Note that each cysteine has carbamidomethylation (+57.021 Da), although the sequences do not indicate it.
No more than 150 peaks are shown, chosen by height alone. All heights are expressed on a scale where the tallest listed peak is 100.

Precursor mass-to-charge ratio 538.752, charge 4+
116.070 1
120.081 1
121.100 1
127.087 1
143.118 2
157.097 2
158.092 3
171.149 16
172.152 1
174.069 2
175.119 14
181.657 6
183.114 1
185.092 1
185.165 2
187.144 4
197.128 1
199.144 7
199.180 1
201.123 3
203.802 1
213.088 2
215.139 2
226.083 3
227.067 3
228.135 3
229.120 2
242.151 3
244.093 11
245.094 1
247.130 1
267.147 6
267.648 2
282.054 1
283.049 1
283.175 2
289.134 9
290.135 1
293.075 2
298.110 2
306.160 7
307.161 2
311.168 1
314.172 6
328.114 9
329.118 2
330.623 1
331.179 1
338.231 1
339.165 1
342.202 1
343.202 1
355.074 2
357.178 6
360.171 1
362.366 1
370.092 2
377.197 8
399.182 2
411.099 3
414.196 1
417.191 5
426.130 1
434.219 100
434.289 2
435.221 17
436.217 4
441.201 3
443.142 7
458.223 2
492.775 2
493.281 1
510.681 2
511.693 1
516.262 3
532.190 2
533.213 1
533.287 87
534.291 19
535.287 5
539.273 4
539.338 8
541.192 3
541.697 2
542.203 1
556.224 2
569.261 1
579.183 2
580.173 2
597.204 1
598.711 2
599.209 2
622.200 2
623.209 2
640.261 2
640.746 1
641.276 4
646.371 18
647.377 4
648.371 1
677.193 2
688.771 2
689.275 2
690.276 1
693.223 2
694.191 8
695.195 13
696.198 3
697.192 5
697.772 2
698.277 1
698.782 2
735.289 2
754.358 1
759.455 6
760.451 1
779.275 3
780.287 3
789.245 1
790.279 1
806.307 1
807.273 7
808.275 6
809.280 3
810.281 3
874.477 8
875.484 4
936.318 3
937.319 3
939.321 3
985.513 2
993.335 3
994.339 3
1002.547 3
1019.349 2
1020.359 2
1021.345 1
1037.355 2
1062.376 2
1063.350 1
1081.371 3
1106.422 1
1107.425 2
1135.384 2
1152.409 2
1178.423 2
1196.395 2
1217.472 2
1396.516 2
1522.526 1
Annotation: 175.119: y1; 306.160: y2; 377.197: y3; 434.219: y4; 533.287: y5; 267.147: y5(2+); 646.371: y6; 759.455: y7; 874.477: y8; 1002.547: y9; 199.144: b2; 314.172: b3; 694.191: b6; 807.273: b7; 936.318: b8; 1037.355: b9; 158.092: y1-NH3; 289.134: y2-NH3; 360.171: y3-NH3; 417.191: y4-NH3; 516.262: y5-NH3; 985.513: y9-NH3; 1019.349: b9-H2O; 171.149: a2; 779.275: a7; 157.097: int(VG); 185.092: int(DP-CO); 187.144: int(TL-CO); 197.128: int(TL-H2O); 201.123: int(DI-CO); 213.088: int(DP); 215.139: int(TL); 228.135: int(VGA); 229.120: int(DI); 242.151: int(LQ); 244.093: int(QD); 342.202: int(DLI); 357.178: int(LQD); 458.223: int(TLQD); 172.152: a2 M+1; 245.094: int(QD) M+1; 267.648: y5(2+) M+1; 290.135: y2-NH3 M+1; 307.161: y2 M+1; 435.221: y4 M+1; 534.291: y5 M+1; 647.377: y6 M+1; 808.275: b7 M+1; 809.280: b7 M+2; 875.484: y8 M+1; 937.319: b8 M+1
Interpretation: VVDPDDIETLQDLIVGAMR with an iron(III) ion in place of three protons (+52.911 Da) (unlocalised), 90%
From protein: Nucleoid-associated protein Rv3716c (Rv3716c, P9WNR9); Protein positions: 61-79; Taxon: Mycobacterium tuberculosis

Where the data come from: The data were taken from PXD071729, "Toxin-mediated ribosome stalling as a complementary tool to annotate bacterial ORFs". The sample under study is from Mycobacterium tuberculosis H37Rv. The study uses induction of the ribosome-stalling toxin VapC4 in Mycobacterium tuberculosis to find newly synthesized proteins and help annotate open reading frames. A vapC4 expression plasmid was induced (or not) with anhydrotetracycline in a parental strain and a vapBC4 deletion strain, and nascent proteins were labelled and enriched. Digestion: trypsin. Mass spectrometer: Orbitrap Eclipse.